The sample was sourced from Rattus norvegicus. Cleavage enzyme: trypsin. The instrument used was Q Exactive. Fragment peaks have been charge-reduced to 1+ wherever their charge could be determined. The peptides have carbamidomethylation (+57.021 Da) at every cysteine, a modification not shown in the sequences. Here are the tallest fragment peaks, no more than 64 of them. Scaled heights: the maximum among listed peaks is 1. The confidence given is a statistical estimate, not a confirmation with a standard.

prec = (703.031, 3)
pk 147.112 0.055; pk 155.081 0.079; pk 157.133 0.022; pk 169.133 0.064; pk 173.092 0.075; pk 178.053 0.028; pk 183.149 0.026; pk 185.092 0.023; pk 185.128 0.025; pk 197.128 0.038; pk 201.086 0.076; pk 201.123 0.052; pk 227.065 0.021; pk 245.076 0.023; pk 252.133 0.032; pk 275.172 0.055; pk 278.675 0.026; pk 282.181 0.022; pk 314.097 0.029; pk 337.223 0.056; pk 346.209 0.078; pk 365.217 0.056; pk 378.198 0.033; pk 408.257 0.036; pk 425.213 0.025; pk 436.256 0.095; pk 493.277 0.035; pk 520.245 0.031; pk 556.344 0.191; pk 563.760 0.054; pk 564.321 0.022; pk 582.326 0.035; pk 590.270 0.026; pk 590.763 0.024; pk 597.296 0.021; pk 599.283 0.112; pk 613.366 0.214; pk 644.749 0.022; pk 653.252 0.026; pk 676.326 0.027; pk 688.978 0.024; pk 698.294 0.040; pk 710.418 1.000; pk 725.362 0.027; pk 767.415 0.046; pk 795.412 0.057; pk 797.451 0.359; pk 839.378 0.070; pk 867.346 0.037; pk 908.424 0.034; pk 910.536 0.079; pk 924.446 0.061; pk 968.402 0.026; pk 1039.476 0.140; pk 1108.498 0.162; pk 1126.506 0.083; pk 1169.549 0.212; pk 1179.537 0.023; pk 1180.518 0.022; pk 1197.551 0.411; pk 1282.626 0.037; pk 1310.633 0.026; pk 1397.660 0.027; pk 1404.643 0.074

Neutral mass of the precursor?
Mass (neutral) 2106.071 Da, computed as (m/z − 1.00728) × 3.

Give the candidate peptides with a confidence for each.
AENQRPVEDSALSPGPLAGAK (confident)

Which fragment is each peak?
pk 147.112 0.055 [y1]; pk 155.081 0.079 [internal PG]; pk 157.133 0.022 [internal AL-CO]; pk 169.133 0.064 [internal PV-CO]; pk 173.092 0.075 [a2]; pk 178.053 0.028 [unknown]; pk 183.149 0.026 [unknown]; pk 185.092 0.023 [internal SP]; pk 185.128 0.025 [internal AL]; pk 197.128 0.038 [internal PV]; pk 201.086 0.076 [b2]; pk 201.123 0.052 [y2-NH3]; pk 227.065 0.021 [internal ED-H2O]; pk 245.076 0.023 [internal ED]; pk 252.133 0.032 [internal PGP]; pk 275.172 0.055 [y3]; pk 278.675 0.026 [y6 2+]; pk 282.181 0.022 [internal PLA]; pk 314.097 0.029 [unknown]; pk 337.223 0.056 [unknown]; pk 346.209 0.078 [y4]; pk 365.217 0.056 [internal PGPL]; pk 378.198 0.033 [unknown]; pk 408.257 0.036 [unknown]; pk 425.213 0.025 [unknown]; pk 436.256 0.095 [internal PGPLA]; pk 493.277 0.035 [internal PGPLAG]; pk 520.245 0.031 [b9 2+]; pk 556.344 0.191 [y6]; pk 563.760 0.054 [b10 2+]; pk 564.321 0.022 [unknown]; pk 582.326 0.035 [unknown]; pk 590.270 0.026 [b11-H2O 2+]; pk 590.763 0.024 [b11-NH3 2+]; pk 597.296 0.021 [unknown]; pk 599.283 0.112 [b5]; pk 613.366 0.214 [y7]; pk 644.749 0.022 [unknown]; pk 653.252 0.026 [unknown]; pk 676.326 0.027 [unknown]; pk 688.978 0.024 [unknown]; pk 698.294 0.040 [unknown]; pk 710.418 1.000 [y8]; pk 725.362 0.027 [unknown]; pk 767.415 0.046 [a7]; pk 795.412 0.057 [b7]; pk 797.451 0.359 [y9]; pk 839.378 0.070 [unknown]; pk 867.346 0.037 [unknown]; pk 908.424 0.034 [unknown]; pk 910.536 0.079 [y10]; pk 924.446 0.061 [b8]; pk 968.402 0.026 [unknown]; pk 1039.476 0.140 [b9]; pk 1108.498 0.162 [b10-H2O]; pk 1126.506 0.083 [b10]; pk 1169.549 0.212 [a11]; pk 1179.537 0.023 [b11-H2O]; pk 1180.518 0.022 [b11-NH3]; pk 1197.551 0.411 [b11]; pk 1282.626 0.037 [unknown]; pk 1310.633 0.026 [b12]; pk 1397.660 0.027 [b13]; pk 1404.643 0.074 [unknown]

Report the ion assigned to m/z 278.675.
mz=278.675; ion=y6 2+; description=the last 6 residues (PLAGAK), charge 2+